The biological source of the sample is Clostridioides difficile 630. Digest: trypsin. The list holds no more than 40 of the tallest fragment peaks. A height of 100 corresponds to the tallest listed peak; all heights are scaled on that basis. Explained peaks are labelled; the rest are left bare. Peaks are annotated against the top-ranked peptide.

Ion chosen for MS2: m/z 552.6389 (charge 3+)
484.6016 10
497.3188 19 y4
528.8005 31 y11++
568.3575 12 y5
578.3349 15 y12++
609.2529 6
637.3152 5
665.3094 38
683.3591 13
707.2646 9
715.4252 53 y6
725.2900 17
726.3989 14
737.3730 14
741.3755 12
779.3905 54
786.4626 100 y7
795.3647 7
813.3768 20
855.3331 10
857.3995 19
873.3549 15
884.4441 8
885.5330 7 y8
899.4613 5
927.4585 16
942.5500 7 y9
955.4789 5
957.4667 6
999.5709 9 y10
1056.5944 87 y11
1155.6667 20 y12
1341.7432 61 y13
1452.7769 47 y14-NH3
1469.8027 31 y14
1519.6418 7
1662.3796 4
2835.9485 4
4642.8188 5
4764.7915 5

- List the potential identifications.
  SVQWVGGGVAFAPKPR
Confidence in the match: 99%

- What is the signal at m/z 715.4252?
  What appears at m/z 715.4252 is y6, namely the last 6 residues (FAPKPR), charge 1+.

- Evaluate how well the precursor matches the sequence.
  The computed m/z is 552.6387; the error is therefore +0.3 ppm.

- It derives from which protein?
  Large ribosomal subunit protein uL4 (rplD, Q18CF9), residues 80 to 95.

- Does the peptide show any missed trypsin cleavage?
  Missed cleavages: none.